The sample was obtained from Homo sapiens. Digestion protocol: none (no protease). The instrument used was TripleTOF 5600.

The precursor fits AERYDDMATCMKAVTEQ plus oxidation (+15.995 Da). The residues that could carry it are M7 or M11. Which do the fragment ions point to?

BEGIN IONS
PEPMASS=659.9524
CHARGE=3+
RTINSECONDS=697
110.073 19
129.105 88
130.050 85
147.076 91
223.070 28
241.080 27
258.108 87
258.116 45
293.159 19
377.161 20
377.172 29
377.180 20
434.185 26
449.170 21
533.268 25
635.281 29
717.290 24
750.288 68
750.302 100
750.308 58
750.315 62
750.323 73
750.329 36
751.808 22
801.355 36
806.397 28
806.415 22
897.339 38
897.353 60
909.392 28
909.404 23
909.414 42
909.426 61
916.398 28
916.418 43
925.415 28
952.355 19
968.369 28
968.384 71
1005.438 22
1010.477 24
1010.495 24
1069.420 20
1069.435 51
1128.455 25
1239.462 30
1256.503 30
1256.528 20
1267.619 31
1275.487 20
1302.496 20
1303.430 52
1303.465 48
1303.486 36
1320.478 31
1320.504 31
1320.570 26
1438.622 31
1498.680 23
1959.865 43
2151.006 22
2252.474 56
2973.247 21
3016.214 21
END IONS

Site assignment: M7 (AERYDDM(ox)ATCMKAVTEQ). The ion evidence from b7 at 897.339, y8 at 909.414 and b8 at 968.384 matches a modified M7 and not a modification on M11.

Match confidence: 0.99
Fragment ions: y1 147.076 | y2-H2O 258.108 | y1-NH3 130.050 | b8 968.384 | b6 750.308 | b11 1303.465 | y8 909.414 | b7 897.339 | b14++ 801.355 | b13-CH4SO 1438.622 | b5 635.281 | y3 377.172 | b16++ 916.398 | y9 1010.477 | b13++ 751.808 | y7 806.415 | b7++ 449.170 | a11 1275.487 | b9 1069.420